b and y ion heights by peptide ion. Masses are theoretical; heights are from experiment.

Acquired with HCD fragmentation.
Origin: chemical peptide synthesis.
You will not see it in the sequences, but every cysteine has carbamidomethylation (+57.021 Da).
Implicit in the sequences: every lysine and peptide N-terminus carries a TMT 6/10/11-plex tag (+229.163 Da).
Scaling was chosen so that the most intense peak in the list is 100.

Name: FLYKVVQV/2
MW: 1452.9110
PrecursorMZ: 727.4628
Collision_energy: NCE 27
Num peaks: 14
246.145 5 y2
345.213 2 y3
377.239 14 b1
490.323 11 b2
505.826 11 b4 2+
555.360 37 b5 2+
604.894 100 b6 2+
653.386 5 b3
668.923 95 b7 2+
801.540 6 y5
964.603 9 y6
1077.687 10 y7
1109.712 3 b5
1208.781 6 b6

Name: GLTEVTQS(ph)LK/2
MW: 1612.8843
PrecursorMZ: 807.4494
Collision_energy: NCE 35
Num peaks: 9
287.192 26 b1
376.276 100 y1
400.276 37 b2
489.360 47 y2
501.323 28 b3
630.366 87 b4
729.434 52 b5
830.482 19 b6
958.541 19 b7

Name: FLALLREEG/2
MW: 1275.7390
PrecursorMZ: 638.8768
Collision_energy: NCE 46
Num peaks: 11
377.239 64 b1
472.318 5 b6 2+
490.226 10 y4
490.323 57 b2
561.360 100 b3
603.310 5 y5
674.444 39 b4
716.394 5 y6
787.431 4 y7
787.528 3 b5
900.515 6 y8

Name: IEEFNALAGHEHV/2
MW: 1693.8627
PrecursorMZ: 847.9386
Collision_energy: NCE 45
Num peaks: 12
255.145 90 y2
343.254 58 b1
384.188 6 y3
472.297 68 b2
578.268 5 y5
601.339 99 b3
748.408 51 b4
862.451 100 b5
933.488 85 b6
1046.572 26 b7
1117.609 14 b8
1174.631 8 b9

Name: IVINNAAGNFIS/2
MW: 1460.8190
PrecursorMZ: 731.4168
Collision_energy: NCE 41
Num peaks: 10
219.134 4 y2
343.254 38 b1
442.323 91 b2
555.407 66 b3
669.450 100 b4
783.493 89 b5
854.530 45 b6
925.567 18 b7
982.588 18 b8
1096.631 23 b9

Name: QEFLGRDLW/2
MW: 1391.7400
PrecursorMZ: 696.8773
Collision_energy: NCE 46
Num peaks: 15
205.097 14 y1
318.181 7 y2
358.229 39 b1
480.777 7 b6 2+
487.271 100 b2
538.290 10 b7 2+
589.309 11 y4
594.832 1 b8 2+
634.340 76 b3
646.331 10 y5
747.424 22 b4
759.415 7 y6
804.445 17 b5
906.483 13 y7
1035.526 6 y8

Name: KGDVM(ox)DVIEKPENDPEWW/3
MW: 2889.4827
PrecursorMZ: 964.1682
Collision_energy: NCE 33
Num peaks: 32
205.097 20 y1
294.218 3 b1 2+
322.728 2 b2 2+
380.242 87 b3 2+
391.176 57 y2
429.776 14 b4 2+
503.294 10 b5 2+
560.807 100 b6 2+
587.428 11 b1
610.341 51 b7 2+
617.272 32 y4
644.450 1 b2
666.883 25 b8 2+
731.405 26 b9 2+
732.299 2 y5
858.545 5 b4
910.034 57 b10 2+
1005.580 1 b5
1023.081 5 b12 2+
1072.437 13 y8
1080.103 9 b13 2+
1120.607 8 b6
1137.616 41 b14 2+
1186.143 1 b15 2+
1219.676 12 b7
1250.664 25 b16 2+
1332.760 3 b8
1343.704 1 b17 2+
1429.695 3 y9
1461.802 3 b9
1558.738 2 y10
1671.822 1 y11

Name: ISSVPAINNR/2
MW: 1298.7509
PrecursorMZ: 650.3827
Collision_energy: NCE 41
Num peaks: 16
175.119 61 y1
289.162 13 y2
343.254 42 b1
403.205 11 y3
430.286 30 b2
516.289 8 y4
517.318 85 b3
587.326 5 y5
616.387 100 b4
684.379 62 y6
713.440 8 b5
783.447 13 y7
784.477 52 b6
870.479 16 y8
897.561 6 b7
957.511 55 y9

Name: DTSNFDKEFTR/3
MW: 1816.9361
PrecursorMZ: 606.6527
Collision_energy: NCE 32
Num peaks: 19
175.119 29 y1
276.167 3 y2
345.197 15 b1
423.235 18 y3
446.245 5 b2
455.271 100 y5 2+
512.785 3 y6 2+
533.277 6 b3
552.278 3 y4
586.319 8 y7 2+
633.840 19 b7 2+
647.320 15 b4
686.857 7 y9 2+
698.361 56 b8 2+
737.380 29 y10 2+
771.896 23 b9 2+
794.388 4 b5
822.419 34 b10 2+
909.415 43 b6

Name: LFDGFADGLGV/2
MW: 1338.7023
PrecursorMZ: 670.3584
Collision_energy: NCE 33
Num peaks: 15
118.086 5 y1
175.108 24 y2
288.192 4 y3
343.254 7 b1
345.213 1 y4
460.240 1 y5
490.323 6 b2
605.350 22 b3
662.371 53 b4
809.440 67 b5
880.477 19 b6
995.504 22 b7
1052.525 100 b8
1165.609 9 b9
1222.631 4 b10

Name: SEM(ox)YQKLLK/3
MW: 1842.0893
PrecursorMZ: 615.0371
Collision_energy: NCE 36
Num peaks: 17
317.202 32 b1
376.276 100 y1
446.245 51 b2
480.355 28 y4 2+
489.360 76 y2
544.384 28 y5 2+
602.444 52 y3
621.334 20 b6 2+
625.915 44 y6 2+
677.876 24 b7 2+
699.433 10 y7 2+
734.418 21 b8 2+
756.344 5 b4
763.954 9 y8 2+
884.402 6 b5
959.702 11 y4
1087.760 3 y5

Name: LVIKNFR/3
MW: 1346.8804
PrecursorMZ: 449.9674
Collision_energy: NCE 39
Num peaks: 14
175.119 75 y1
322.187 11 y2
343.254 54 b1
397.248 5 y4 2+
436.230 11 y3
442.323 83 b2
453.790 21 y5 2+
456.836 100 b4 2+
503.324 51 y6 2+
513.857 99 b5 2+
555.407 19 b3
793.488 5 y4
906.572 7 y5
1005.641 5 y6

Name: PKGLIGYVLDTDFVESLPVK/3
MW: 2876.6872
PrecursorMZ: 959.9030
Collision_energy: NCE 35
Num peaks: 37
286.702 4 y3 2+
371.255 2 b3 2+
376.276 30 y1
427.797 9 b4 2+
475.344 6 y2
484.339 12 b5 2+
512.850 16 b6 2+
572.397 100 y3
594.381 38 b7 2+
643.915 39 b8 2+
684.481 3 b2
685.481 12 y4
700.458 19 b9 2+
741.502 1 b3
757.971 46 b10 2+
772.513 17 y5
808.495 7 b11 2+
854.586 6 b4
866.008 82 b12 2+
901.556 22 y6
939.542 24 b13 2+
967.670 8 b5
989.077 9 b14 2+
1000.624 10 y7
1024.692 5 b6
1053.598 8 b15 2+
1097.114 3 b16 2+
1097.614 2 y18 2+
1147.692 5 y8
1187.755 10 b7
1262.719 4 y9
1286.824 9 b8
1363.767 4 y10
1399.908 2 b9
1478.794 2 y11
1514.935 4 b10
1731.009 3 b12

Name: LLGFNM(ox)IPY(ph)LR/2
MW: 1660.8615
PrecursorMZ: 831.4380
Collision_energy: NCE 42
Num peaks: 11
175.119 62 y1
288.203 10 y2
343.254 100 b1
456.338 36 b2
513.360 34 b3
531.233 2 y3
628.285 48 y4
660.428 22 b4
741.370 15 y5
774.471 42 b5
921.507 5 b6